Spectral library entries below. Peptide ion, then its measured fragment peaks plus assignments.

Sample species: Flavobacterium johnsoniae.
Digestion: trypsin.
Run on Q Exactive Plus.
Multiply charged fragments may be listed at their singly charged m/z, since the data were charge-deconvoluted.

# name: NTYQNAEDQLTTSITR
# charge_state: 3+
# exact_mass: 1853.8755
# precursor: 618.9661
# m/z | intensità | assegnazione
129.10 | 9 | 
130.09 | 4 | 
136.07 | 16 | imm. Y
147.11 | 7 | 
175.12 | 9 | y1
176.11 | 4 | 
188.10 | 8 | a2
198.09 | 4 | b2-H2O
216.10 | 8 | b2
226.08 | 8 | 
244.09 | 9 | internal-DQ
249.12 | 9 | 
260.20 | 9 | 
276.17 | 3 | y2
277.12 | 8 | 
292.13 | 5 | internal-YQ
361.15 | 4 | b3-H2O
379.16 | 5 | b3
389.25 | 7 | y3
476.28 | 21 | y4
525.51 | 3 | 
543.33 | 4 | 
577.33 | 37 | y5
629.36 | 4 | 
634.35 | 6 | 
678.37 | 85 | y6
692.30 | 7 | b6
693.87 | 6 | 
772.46 | 5 | 
791.46 | 25 | y7
804.31 | 4 | b7-NH3
871.53 | 4 | 
902.50 | 4 | 
984.62 | 6 | 
1034.55 | 13 | y9
1238.45 | 3 | 
1274.63 | 6 | 
1387.72 | 4 | 
1533.82 | 100 | 
1873.05 | 3 | 
$$$$
Chance of being right: 99%

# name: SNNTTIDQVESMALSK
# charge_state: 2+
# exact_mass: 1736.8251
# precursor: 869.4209
# m/z | intensità | assegnazione
120.08 | 11 | 
129.10 | 30 | y1-H2O
136.07 | 12 | 
138.09 | 8 | 
147.11 | 12 | y1
162.33 | 12 | 
202.08 | 34 | b2
216.10 | 9 | internal-NT
234.14 | 17 | y2
332.99 | 10 | 
418.27 | 19 | y4
578.25 | 11 | 
619.05 | 11 | 
636.34 | 16 | y6
698.36 | 55 | 
749.04 | 41 | 
765.38 | 17 | y7
850.36 | 51 | 
864.44 | 11 | y8
1107.53 | 100 | y10
1220.62 | 53 | y11
1321.67 | 35 | y12
1716.33 | 13 | 
$$$$
Chance of being right: 99%